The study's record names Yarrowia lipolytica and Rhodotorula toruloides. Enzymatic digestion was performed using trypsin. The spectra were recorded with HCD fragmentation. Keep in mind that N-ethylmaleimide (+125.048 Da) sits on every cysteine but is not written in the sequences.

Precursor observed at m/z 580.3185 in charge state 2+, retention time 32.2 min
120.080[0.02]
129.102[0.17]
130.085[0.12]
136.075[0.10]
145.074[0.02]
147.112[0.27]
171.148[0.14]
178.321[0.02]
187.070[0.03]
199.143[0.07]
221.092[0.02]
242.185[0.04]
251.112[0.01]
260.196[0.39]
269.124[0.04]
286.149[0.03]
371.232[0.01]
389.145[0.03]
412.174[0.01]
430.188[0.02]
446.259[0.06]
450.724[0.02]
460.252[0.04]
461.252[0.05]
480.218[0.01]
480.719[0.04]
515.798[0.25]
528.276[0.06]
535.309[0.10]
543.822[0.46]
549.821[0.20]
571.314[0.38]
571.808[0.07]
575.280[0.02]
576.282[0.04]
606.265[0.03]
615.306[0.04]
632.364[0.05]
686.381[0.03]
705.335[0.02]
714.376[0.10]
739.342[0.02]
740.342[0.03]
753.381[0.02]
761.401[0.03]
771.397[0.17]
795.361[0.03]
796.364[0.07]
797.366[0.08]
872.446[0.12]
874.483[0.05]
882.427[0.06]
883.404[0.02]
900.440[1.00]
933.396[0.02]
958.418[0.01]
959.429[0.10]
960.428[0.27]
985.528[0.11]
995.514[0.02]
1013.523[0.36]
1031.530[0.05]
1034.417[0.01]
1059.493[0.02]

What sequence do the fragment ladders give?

The precursor m/z of 580.3185 at charge 2+ translates to a neutral mass of 1158.622 Da.

y series (read from the C-terminus; start 19.018, water plus a proton):
y1 147.112: +128.094 = K
y2 260.196: +113.084 = L/I
y? 446.259: +186.063 = possibly W, or A + D, or E + G
y? 632.364: +186.105 = possibly S + V
y? 761.401: +129.037 = E
y? 874.483: +113.082 = L/I
From the last y ion to the intact peptide (MH+): 285.15 = possibly E + R, or V + W

b ions: N-terminus first, starting mass one proton (1.007):
b2 286.149: +285.142 = possibly E + R, or V + W
b4 528.276: +242.127 = possibly E + L/I, or K + N
b5 615.306: +87.030 = S
b6 714.376: +99.070 = V
b7 771.397: +57.021 = G
b8 900.440: +129.043 = E
b9 1013.523: +113.083 = L/I
What remains between the final b ion and the whole peptide (MH+, less water)? 128.10 = K

Sequence with mass gaps: <285.142>LESVGELK. I and L are not distinguished.

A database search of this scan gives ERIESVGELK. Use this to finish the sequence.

Gap 285.142 -> ER (285.144)
Total: 1158.624 Da calculated, 1158.622 Da from the precursor.

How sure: 99%
Matched peaks: 129.102 [y1-18] | 130.085 [y1-17] | 147.112 [y1] | 187.070 [int GE] | 242.185 [y2-18] | 260.196 [y2] | 269.124 [b2-17] | 286.149 [b2] | 371.232 [y3-18] | 446.259 [y4] | 450.724 [b8(2+)] | 515.798 [y9(2+)] | 528.276 [b4] | 571.314 [p-18(2+)] | 571.808 [p-17(2+)] | 615.306 [b5] | 632.364 [y6] | 686.381 [a6] | 714.376 [b6] | 753.381 [b7-18] | 761.401 [y7] | 771.397 [b7] | 872.446 [a8] | 874.483 [y8] | 882.427 [b8-18] | 900.440 [b8] | 985.528 [a9] | 995.514 [b9-18] | 1013.523 [b9]